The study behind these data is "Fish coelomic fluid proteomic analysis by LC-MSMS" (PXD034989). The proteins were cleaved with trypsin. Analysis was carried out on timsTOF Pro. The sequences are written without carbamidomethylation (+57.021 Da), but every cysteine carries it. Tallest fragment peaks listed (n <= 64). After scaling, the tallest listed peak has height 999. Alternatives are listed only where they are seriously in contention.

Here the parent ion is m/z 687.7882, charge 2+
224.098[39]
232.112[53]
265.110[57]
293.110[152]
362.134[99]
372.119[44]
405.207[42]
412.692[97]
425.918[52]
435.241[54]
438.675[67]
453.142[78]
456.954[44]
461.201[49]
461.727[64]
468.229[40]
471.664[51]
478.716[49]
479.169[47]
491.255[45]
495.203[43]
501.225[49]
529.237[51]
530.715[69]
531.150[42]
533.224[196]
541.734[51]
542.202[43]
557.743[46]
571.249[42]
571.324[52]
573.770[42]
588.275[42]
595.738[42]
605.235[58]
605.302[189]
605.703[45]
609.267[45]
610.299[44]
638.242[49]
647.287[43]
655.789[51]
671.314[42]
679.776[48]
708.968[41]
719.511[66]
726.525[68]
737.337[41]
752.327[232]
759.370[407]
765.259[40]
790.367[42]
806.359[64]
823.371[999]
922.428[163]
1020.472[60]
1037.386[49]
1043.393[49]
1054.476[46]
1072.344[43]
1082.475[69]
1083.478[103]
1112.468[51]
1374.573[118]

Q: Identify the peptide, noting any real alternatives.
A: {"YECVAM[+15.9949]NSAGTR": "99%"}

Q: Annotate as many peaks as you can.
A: b2+ = 293.110 | b3+ = 453.142 | y9++ = 461.727 | y5+ = 491.255 | y10-NH3++ = 533.224 | y10++ = 541.734 | y6-NH3+ = 588.275 | b5-H2O+ = 605.235 | y6+ = 605.302 | parent-CH4SO++ = 655.789 | y7+ = 752.327 | y8-CH4SO+ = 759.370 | y8-NH3+ = 806.359 | y8+ = 823.371 | y9+ = 922.428 | y10+ = 1082.475 | parent+ = 1374.573

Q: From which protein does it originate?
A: Receptor-type tyrosine-protein phosphatase F (A0A8C1RYN8, Cyprinus carpio), residues 206 to 217; number of other genes with the same peptide: 31.

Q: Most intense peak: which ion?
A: At m/z 823.371 the ion is y8+, which denotes the last 8 residues (AMNSAGTR), charge 1+.